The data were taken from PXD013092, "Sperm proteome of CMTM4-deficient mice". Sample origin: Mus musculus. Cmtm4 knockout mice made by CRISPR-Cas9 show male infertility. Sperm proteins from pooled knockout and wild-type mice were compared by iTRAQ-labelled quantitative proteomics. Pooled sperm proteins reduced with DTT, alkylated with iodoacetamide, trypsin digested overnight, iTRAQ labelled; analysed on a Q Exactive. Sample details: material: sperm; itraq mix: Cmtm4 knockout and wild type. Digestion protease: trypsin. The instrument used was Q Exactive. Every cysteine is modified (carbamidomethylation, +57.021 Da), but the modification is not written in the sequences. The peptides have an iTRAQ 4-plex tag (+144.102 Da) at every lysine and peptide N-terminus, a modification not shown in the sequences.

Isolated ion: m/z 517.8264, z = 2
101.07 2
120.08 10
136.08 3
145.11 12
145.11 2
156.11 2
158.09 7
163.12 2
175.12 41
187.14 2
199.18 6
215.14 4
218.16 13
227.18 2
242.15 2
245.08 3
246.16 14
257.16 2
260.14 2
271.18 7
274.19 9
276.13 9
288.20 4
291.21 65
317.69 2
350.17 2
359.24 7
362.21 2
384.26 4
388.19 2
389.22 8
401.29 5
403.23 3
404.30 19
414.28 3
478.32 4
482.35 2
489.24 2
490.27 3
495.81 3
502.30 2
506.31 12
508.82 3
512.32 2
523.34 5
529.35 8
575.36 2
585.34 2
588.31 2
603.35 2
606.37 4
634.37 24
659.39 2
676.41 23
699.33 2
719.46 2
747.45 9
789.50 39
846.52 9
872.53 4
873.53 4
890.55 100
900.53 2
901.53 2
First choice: TLFQLLR
Reliability: almost certain, 99%
Also possible: none in contention
Mods: only the fixed ones
Share of listed intensity explained: 51%
Backbone bonds with an ion: 6 of 6
Protein match: NADH dehydrogenase [ubiquinone] 1 beta subcomplex subunit 1 (Ndufb1, P0DN34)
Stretches of unproven order: none
Labelled peaks: 101.07: Imm-Q | 120.08: Imm-F | 145.11: whole tag | 158.09: y1-NH3+ | 175.12: y1+ | 199.18: int LL-CO | 218.16: a1+ | 227.18: int LL | 242.15: int QL | 246.16: b1+ | 271.18: y2-NH3+ | 276.13: int FQ | 288.20: y2+ | 359.24: b2+ | 384.26: y3-NH3+ | 389.22: int LFQ | 401.29: y3+ | 478.32: a3+ | 502.30: int LFQL | 506.31: b3+ | 508.82: precursor-H2O++ | 512.32: y4-NH3+ | 529.35: y4+ | 606.37: a4+ | 634.37: b4+ | 659.39: y5-NH3+ | 676.41: y5+ | 719.46: a5+ | 747.45: b5+ | 789.50: y6+